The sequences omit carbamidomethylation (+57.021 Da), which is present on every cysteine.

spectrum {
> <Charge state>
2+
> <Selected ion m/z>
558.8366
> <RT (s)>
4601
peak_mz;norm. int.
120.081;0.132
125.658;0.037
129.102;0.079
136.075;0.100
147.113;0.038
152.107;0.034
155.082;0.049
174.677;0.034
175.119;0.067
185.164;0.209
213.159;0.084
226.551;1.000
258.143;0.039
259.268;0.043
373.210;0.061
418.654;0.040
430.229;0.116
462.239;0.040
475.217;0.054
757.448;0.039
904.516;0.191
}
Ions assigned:
| m/z | ion |
|---|---|
| 120.081 | immonium F |
| 129.102 | y1-H2O |
| 147.113 | y1 |
| 185.164 | a2 |
| 213.159 | b2 |
| 258.143 | y2-H2O |
| 373.210 | y3 |
| 430.229 | y4 |
| 757.448 | y7 |
| 904.516 | y8 |
Suggested sequence: LVFTLLGPEK [very strong, 99%]
PTMs: none | Chemical formula: C54H89N11O14 | Explained intensity: 40% | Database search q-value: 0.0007 | Precursor neutral mass: 1115.659 Da | Order not shown by the fragments: L1-V2, T4-L6, P8-E9

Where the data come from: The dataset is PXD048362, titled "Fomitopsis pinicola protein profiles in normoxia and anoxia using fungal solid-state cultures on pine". Species of origin: Fomitopsis pinicola. Proteins run briefly into SDS-PAGE, excised as a single band, trypsin digested; peptides analysed by LC-MS/MS on an Orbitrap (Q-Exactive HF / Exploris 480). For digestion, trypsin was used. MS instrument: Orbitrap Exploris 480.